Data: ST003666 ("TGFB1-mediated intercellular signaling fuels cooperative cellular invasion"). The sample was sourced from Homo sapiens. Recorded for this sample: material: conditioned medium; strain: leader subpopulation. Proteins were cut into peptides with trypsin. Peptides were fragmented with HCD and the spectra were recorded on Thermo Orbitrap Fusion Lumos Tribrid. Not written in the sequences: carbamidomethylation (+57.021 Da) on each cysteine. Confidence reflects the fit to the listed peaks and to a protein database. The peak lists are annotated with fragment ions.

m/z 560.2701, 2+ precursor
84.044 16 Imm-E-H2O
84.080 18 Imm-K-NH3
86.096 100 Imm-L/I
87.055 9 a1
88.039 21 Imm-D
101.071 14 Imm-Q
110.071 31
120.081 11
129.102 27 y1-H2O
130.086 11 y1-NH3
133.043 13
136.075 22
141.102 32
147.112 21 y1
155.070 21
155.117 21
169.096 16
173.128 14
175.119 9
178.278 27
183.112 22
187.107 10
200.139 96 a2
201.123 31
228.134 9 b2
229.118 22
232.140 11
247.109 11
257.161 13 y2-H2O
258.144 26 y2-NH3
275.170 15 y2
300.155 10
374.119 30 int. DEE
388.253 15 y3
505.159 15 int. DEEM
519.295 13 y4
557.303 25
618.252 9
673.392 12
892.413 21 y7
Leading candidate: NIDEEMLQK (confidence 99%)
Mods: none
Mass error: -1.9 ppm
Share of listed intensity explained: 56%
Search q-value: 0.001
Taxon: Homo sapiens
Cleavage: one end was not made by the enzyme
Order not fixed by the main ion series: N1-I2, D3-E5